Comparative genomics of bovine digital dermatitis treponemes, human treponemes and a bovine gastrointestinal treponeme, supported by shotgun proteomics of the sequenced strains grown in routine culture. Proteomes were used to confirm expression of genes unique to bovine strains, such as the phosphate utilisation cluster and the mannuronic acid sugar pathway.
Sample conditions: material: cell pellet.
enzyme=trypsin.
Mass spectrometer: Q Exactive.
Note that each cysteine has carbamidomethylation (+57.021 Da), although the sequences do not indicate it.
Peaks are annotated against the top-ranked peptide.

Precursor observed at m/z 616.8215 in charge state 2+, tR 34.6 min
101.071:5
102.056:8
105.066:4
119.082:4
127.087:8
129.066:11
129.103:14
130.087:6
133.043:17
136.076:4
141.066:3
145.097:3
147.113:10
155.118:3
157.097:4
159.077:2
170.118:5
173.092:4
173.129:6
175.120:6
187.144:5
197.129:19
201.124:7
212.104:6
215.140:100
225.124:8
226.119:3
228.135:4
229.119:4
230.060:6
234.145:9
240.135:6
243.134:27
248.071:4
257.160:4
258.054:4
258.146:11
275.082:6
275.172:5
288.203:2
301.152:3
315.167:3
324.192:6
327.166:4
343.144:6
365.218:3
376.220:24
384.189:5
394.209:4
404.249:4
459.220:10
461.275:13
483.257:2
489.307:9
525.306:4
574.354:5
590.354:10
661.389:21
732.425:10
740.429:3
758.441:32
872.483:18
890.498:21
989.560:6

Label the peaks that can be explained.
y1 147.113
y2 234.145
y4 404.249
y5 461.275
y6 574.354
y7 661.389
y8 758.441
y9 872.483
b2 201.124
y1-H2O 129.103
y1-NH3 130.087
y8-H2O 740.429
b3-H2O 343.144
a2 173.129
int. IGG 228.135
int. SIG-H2O 240.135
int. SIG 258.146
int. SIGG 315.167
int. PSIGGI 525.306
imm. C(cam) 133.043

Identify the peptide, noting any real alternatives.
LSCNPSIGGISK 0.99
Probable co-eluting peptide: EIVGTAATITQK (2+, m/z 616.35): b2 243.134, y2 275.172, y3 376.220, y4 489.307, y5 590.354, y7 732.425, y9 890.498, y10 989.560